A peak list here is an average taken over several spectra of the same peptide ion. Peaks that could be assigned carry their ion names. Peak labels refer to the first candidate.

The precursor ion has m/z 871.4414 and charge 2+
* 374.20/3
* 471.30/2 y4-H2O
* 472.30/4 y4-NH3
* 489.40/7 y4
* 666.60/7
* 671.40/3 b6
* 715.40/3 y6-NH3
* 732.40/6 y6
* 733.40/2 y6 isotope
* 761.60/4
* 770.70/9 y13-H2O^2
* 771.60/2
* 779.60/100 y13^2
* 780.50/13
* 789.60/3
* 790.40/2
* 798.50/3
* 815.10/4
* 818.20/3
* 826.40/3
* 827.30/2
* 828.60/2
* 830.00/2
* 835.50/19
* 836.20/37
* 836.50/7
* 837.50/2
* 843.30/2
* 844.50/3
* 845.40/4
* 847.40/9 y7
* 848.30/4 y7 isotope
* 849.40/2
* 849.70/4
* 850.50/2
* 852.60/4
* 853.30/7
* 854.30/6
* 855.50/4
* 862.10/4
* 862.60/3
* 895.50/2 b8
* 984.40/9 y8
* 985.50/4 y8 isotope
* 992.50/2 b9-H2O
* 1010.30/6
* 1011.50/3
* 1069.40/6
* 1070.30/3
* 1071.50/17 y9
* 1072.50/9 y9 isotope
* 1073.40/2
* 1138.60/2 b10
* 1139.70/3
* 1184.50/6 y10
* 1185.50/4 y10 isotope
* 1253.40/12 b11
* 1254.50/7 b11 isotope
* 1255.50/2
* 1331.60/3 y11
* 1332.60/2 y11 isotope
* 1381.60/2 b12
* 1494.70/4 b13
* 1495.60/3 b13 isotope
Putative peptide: LAPEFLSHDQDQLTK - almost certain
Modifications: none
Calculated mass: 1740.8683 Da
Matched intensity: 56%
Cleavages seen: 11 of 14

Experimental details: Species of origin: Rattus norvegicus. Tandem mass spectra were obtained by CID. Fragments were measured at unit resolution, so match them within 0.5 m/z.